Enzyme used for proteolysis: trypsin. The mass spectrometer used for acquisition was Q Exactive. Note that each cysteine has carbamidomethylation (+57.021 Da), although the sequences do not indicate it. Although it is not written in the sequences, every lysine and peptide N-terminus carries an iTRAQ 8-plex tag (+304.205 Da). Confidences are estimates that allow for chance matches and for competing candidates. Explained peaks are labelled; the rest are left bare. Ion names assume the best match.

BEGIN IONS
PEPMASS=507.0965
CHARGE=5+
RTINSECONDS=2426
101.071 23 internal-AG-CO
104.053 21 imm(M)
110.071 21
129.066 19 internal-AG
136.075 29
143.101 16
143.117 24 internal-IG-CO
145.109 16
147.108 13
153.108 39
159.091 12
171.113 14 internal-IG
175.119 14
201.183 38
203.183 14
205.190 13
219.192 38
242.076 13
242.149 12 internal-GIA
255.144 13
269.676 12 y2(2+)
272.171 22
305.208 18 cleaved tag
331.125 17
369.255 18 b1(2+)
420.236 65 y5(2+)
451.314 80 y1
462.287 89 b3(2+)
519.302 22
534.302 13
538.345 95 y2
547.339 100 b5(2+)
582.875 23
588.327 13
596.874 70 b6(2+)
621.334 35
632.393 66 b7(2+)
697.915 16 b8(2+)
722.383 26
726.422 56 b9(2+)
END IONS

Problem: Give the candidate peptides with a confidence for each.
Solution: KADIGVAMGIAGSDVSK
Confidence: 0.99

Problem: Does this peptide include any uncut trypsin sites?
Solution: Cleavage was missed after K1, for a total of 1.